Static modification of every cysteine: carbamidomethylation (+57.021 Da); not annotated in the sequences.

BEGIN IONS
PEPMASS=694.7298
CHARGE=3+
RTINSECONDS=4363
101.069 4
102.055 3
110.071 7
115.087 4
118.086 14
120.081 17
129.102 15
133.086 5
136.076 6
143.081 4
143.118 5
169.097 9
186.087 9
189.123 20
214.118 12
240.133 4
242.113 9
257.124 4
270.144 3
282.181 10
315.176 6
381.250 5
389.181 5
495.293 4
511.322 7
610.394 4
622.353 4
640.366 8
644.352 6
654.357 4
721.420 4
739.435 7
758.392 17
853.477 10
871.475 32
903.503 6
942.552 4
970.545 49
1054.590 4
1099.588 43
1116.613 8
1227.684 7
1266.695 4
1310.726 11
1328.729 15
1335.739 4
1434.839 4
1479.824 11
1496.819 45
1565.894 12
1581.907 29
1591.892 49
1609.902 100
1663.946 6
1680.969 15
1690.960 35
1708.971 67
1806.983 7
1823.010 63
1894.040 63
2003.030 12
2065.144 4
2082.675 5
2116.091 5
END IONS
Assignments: 101.069: Q immonium, 102.055: E immonium, 115.087: internal AA-CO, 118.086: y1, 120.081: F immonium, 143.081: internal AA, 169.097: internal PA, 186.087: internal NA, 189.123: y2, 214.118: a2, 242.113: b2, 257.124: internal NAA, 270.144: internal TPA, 282.181: internal PAL, 381.250: internal PALV, 389.181: b3, 495.293: internal PALVN, 640.366: y7-NH3, 644.352: b5, 758.392: b6, 871.475: b7, 903.503: b16-NH3²⁺, 942.552: a8, 970.545: b8, 1099.588: b9, 1227.684: b10, 1310.726: b11-H2O, 1328.729: b11, 1496.819: b13, 1581.907: a14, 1591.892: b14-H2O, 1609.902: b14, 1680.969: a15, 1690.960: b15-H2O, 1708.971: b15, 1823.010: b16, 1894.040: b17
Possible sequences:
- (+42.01)-AQFVRNLVEKTPALVNAAV [near certain, 99%]
Modifications: acetylation on the N-terminus
Precursor mass error: +2.0 ppm
Explained intensity: 82%
Backbone bonds with an ion: 15 of 18
Protein: ATP synthase F(0) complex subunit g, mitochondrial (ATP5MG, O75964)
Protein positions: 2-20
Observed mass: 2081.168 Da

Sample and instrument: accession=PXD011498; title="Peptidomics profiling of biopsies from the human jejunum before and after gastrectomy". This one is from Homo sapiens. Sample conditions: material: jejunum biopsy tissue; extract: peptides, guanidine HCl homogenate, acetonitrile precipitation, HLB solid phase extraction, reduced and alkylated. Digestion enzyme: none used. Spectrometer: Q Exactive.